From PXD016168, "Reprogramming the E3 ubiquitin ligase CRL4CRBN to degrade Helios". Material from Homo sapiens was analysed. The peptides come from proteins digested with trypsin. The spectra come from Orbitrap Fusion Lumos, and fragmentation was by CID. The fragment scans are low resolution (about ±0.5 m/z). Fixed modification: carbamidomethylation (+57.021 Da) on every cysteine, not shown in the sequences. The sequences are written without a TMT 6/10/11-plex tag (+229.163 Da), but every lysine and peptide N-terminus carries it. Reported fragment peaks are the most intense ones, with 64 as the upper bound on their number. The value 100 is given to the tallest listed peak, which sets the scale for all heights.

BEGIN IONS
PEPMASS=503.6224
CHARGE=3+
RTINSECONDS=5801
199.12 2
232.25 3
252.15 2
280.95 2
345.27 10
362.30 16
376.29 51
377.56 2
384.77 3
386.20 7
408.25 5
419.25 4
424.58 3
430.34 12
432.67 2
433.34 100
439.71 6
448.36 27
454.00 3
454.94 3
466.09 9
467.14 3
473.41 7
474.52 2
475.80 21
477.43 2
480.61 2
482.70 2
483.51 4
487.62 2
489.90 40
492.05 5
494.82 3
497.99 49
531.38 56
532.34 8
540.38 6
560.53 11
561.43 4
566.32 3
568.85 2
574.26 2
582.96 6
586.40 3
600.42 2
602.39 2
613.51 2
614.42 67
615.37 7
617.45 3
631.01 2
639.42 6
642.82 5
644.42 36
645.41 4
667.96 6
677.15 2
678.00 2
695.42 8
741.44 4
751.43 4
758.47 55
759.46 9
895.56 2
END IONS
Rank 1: AEALHNIWLGR
Estimated confidence: 99%
Modified residues: only the fixed ones
Theoretical neutral mass: 1507.8462 Da
Mass error: -0.6 ppm
Intensity explained: 77%
Cleavages seen: 8 of 10
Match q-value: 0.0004
Source protein: UPF0415 protein C7orf25 (C7orf25, Q9BPX7)
Residues: 124-134
Species: Homo sapiens
Explained peaks: 232.25 -> y2, 345.27 -> y3, 376.29 -> b5(2+), 430.34 -> b2, 433.34 -> b6(2+), 448.36 -> y7(2+), 473.41 -> a3, 489.90 -> b7(2+), 497.99 -> precursor-18(3+), 531.38 -> y4, 532.34 -> y4 M+1, 540.38 -> y9(2+), 582.96 -> b8(2+), 614.42 -> b4, 615.37 -> b4 M+1, 639.42 -> b9(2+), 644.42 -> y5, 645.41 -> y5 M+1, 667.96 -> b10(2+), 751.43 -> b5, 758.47 -> y6, 759.46 -> y6 M+1, 895.56 -> y7